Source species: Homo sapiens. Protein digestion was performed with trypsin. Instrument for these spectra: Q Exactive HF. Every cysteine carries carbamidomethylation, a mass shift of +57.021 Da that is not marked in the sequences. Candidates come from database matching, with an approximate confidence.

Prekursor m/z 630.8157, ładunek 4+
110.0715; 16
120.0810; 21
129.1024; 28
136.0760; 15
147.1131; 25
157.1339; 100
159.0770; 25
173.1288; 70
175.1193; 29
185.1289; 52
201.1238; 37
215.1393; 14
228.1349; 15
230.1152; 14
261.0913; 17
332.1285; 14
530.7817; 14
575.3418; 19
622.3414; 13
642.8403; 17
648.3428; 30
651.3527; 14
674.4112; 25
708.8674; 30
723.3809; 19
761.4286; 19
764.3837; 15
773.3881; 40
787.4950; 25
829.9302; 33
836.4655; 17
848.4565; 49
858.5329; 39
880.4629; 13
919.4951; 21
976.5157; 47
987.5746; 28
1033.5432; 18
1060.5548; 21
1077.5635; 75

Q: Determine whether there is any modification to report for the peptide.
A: Yes, it is modified: oxidation on M5.

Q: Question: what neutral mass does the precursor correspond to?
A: By the relation M = (m/z − 1.00728) × 4, M is 2519.234 Da.

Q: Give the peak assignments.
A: 110.0715 (imm(H)), 136.0760 (imm(Y)), 173.1288 (a2), 175.1193 (y1), 201.1238 (b2), 530.7817 (y8 2+), 642.8403 (y10-NH3 2+), 651.3527 (y10 2+), 708.8674 (y11 2+), 723.3809 (y5), 764.3837 (y12-H2O 2+), 773.3881 (y12 2+), 829.9302 (y13 2+), 836.4655 (y6), 880.4629 (y14 2+), 1060.5548 (y8)

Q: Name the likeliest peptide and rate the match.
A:
- ISIEM[Oxidation]NGTLEDQLSHLKQYER: 99%

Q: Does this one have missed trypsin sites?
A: 1, located after K17.